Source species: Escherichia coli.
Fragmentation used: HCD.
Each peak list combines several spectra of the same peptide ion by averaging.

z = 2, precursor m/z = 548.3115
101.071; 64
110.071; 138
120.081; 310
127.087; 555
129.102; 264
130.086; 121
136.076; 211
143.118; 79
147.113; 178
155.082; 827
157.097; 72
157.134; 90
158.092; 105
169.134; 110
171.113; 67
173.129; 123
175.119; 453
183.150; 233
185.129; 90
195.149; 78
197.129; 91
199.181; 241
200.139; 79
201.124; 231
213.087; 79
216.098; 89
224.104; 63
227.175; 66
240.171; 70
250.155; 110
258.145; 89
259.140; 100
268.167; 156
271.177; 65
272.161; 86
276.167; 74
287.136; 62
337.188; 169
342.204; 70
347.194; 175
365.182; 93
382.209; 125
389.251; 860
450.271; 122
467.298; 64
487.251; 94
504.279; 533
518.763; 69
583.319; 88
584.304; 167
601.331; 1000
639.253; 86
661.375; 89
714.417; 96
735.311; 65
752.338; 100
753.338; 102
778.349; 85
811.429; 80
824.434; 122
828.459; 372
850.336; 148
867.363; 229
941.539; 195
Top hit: GPLNLPN[Deamidated]LTR
P(correct): 0.99
Modifications: deamidation on N7 | Formula: C48H82N14O15 | Calculated mass: 1094.6084 Da | Bond coverage: 8 of 9 | Protein: Phosphopentomutase (deoB, P0A6K6) | Residues: 49-58 | Organism: Escherichia coli
Annotated peaks: 127.087 a2, 155.082 b2, 158.092 y1-NH3, 175.119 y1, 213.087 internal-PN[Deamidated], 240.171 a3, 250.155 b3-H2O, 259.140 y2-NH3, 268.167 b3, 276.167 y2, 365.182 b4-NH3, 382.209 b4, 389.251 y3, 487.251 y4-NH3, 504.279 y4, 583.319 y5-H2O, 584.304 y5-NH3, 601.331 y5, 714.417 y6, 811.429 y7-NH3, 828.459 y7, 941.539 y8